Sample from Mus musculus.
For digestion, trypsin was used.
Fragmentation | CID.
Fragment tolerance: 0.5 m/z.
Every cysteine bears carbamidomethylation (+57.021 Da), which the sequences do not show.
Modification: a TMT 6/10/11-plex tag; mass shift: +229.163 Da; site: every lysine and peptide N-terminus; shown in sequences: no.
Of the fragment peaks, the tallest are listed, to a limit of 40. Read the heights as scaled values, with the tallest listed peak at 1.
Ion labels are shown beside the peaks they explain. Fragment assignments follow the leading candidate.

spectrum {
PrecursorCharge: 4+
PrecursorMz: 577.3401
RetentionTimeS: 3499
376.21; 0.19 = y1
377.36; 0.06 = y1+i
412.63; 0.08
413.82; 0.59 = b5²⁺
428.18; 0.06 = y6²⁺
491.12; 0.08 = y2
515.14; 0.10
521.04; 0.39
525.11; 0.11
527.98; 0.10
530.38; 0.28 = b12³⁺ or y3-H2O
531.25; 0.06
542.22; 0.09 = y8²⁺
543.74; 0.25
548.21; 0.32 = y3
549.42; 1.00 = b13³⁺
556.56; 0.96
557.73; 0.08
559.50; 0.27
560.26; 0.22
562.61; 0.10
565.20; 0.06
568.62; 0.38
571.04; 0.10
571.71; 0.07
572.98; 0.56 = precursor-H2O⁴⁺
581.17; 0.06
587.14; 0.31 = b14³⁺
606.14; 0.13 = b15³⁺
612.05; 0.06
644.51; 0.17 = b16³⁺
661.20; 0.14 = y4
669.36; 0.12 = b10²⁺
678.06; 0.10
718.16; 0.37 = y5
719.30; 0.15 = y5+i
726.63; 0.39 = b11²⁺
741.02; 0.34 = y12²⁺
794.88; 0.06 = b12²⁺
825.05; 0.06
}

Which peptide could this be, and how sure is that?
1. RLVLDGNLLNNHGLGDK (0.99)